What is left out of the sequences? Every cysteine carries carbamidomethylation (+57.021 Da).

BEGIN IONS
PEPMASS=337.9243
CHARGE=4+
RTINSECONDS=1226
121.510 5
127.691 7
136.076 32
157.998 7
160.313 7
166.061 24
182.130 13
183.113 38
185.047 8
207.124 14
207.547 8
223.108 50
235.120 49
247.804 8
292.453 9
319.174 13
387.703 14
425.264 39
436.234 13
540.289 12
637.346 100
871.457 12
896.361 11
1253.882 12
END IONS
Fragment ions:
immonium Y	136.08
int(PH-CO)	207.12
int(PH)	235.12
y5++	319.17
y6++	387.70
y3	425.26
y7++	436.23
y4	540.29
y5	637.35
y7	871.46
Rank 1: QVSYPHPDHLR
Confidence: 0.99
Also possible: none found
Calculated mass: 1347.6684 Da | Precursor mass error: -0.2 ppm | Cleavages seen: 5 of 10 | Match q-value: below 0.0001 | From protein: Mycothiol S-conjugate amidase (mca1, A0A0D8FYB5) | Observed mass: 1347.668 Da | Order not shown by the fragments: Q1-Y4, H9-R11

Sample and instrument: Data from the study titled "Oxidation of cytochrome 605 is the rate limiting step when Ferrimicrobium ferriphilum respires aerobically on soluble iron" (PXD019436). Species sampled: Ferrimicrobium acidiphilum DSM 19497. The sample: strain: DSM 19497; material: cells. The proteins underwent trypsin digestion. Acquisition details: instrument Orbitrap Fusion, fragmentation HCD.